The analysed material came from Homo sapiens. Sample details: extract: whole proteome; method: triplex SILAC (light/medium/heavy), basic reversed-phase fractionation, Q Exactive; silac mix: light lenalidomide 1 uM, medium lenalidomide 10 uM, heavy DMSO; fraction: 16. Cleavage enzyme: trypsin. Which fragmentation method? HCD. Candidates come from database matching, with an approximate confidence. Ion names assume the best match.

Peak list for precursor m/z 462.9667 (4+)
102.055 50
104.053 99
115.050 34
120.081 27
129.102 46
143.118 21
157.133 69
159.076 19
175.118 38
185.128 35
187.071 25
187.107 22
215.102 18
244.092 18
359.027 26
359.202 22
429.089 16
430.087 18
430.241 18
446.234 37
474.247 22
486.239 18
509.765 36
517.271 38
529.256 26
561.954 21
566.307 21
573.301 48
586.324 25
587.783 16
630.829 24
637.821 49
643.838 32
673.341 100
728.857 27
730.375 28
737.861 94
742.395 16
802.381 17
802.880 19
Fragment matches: imm. E = 102.055, imm. M = 104.053, imm. F = 120.081, y1 = 175.118, internal-GGE = 244.092, y8++ = 573.301, y9++ = 637.821, y10++ = 673.341, y11-H2O++ = 728.857, y11++ = 737.861, y12++ = 802.381, y12++ iso1 = 802.880
Putative peptide: MGGEEAEIRFC[Carbamidomethyl]EHKR - 90%
Modified residues: carbamidomethylation on C11 | Molecular formula: C76H121N25O25S2 | Theoretical neutral mass: 1847.8407 Da | Precursor mass error: -1.6 ppm | Intensity explained: 44% | Bond coverage: 6 of 14